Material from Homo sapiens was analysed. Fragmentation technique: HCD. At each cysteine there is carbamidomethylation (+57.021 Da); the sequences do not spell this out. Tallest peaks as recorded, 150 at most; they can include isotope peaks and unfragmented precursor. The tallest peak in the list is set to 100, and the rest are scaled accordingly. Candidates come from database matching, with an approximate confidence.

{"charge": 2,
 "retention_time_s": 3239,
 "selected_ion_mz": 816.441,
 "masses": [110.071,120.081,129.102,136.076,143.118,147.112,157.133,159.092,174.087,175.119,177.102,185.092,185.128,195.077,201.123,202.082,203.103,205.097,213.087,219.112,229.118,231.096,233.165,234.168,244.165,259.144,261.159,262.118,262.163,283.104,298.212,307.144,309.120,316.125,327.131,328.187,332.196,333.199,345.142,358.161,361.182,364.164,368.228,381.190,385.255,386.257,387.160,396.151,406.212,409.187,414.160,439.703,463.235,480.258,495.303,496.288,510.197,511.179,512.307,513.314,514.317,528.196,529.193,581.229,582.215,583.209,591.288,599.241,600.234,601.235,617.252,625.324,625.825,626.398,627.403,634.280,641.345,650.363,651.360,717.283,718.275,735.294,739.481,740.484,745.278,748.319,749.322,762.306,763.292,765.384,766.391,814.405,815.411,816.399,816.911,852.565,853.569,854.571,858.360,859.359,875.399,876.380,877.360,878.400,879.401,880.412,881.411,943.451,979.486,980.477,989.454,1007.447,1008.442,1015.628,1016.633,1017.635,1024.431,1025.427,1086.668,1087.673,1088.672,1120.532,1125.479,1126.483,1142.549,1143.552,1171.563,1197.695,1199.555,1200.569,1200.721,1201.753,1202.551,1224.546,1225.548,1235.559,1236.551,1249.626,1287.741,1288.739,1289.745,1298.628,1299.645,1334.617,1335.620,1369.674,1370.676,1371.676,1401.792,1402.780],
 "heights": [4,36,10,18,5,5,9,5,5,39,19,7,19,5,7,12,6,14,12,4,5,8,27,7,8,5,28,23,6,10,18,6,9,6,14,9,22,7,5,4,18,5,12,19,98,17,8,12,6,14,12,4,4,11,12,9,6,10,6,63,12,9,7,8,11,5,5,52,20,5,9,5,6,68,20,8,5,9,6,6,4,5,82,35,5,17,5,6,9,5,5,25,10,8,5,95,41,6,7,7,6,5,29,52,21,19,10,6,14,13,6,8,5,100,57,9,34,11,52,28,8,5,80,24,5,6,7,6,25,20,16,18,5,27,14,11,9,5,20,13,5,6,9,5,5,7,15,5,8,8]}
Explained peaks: y1 = 175.119, y3 = 385.255, y4 = 513.314, y5 = 626.398, y6 = 739.481, y7 = 852.565, y8 = 1015.628, y9 = 1086.668, y11 = 1287.741, y12 = 1401.792, b2 = 231.096, b3 = 345.142, b6 = 617.252, y3-NH3 = 368.228, y4-H2O = 495.303, y4-NH3 = 496.288, b2-H2O = 213.087, b3-H2O = 327.131, b4-H2O = 414.160, b6-H2O = 599.241, b7-H2O = 762.306, b7-NH3 = 763.292, b8-NH3 = 876.380, b9-NH3 = 989.454, a2 = 203.103, internal NS-CO = 174.087, internal NS = 202.082, internal NSN = 316.125, internal NSNA = 387.160, immonium Y = 136.076, y3 iso1 = 386.257, y4 iso1 = 514.317, y5 iso1 = 627.403, y6 iso1 = 740.484, y7 iso1 = 853.569, y7 iso2 = 854.571, y8 iso1 = 1016.633, y8 iso2 = 1017.635, y9 iso1 = 1087.673, y9 iso2 = 1088.672, y11 iso1 = 1288.739, y11 iso2 = 1289.745
Matches:
- ETNSNAYLLLQPIR - 99%
PTMs: none
Intensity explained: 47%
Backbone bonds with an ion: 10 of 13
Precursor neutral mass: 1630.867 Da
Order not shown by the fragments: E1-T2, S4-N5, P12-I13